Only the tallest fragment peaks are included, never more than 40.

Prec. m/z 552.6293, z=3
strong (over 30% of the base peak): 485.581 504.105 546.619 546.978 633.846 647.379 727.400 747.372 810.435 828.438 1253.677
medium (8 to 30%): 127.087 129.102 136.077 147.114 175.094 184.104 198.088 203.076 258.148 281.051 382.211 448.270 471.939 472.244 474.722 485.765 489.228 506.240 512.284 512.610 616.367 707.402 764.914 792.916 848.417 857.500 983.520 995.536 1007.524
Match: AMTVKESVYAQSITK (prob. 0.99)
PTMs: none | Formula: C72H122N18O24S | Calculated mass: 1654.8600 Da | Mass error: +3.7 ppm | Intensity explained: 45% | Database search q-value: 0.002 | Observed mass: 1654.866 Da | Stretches of unproven order: T3-V4, K5-S7, A10-Q11, S12-T14
Fragment matches: 147.11 y1; 448.27 y4; 647.38 y6; 810.44 y7; 1253.68 y11; 727.40 y13^2; 792.92 y14^2; 747.37 b7; 129.10 y1-H2O; 828.44 b8-H2O; 546.62 precursor-H2O^3; 258.15 internal KE; 136.08 Imm-Y

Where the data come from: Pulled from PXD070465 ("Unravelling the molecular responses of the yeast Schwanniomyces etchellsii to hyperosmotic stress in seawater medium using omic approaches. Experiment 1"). Experimental condition: organism: Schwanniomyces etchellsii; strain: CECT 11406; material: yeast cells. The protease used was trypsin. The spectra were recorded on TripleTOF 6600+.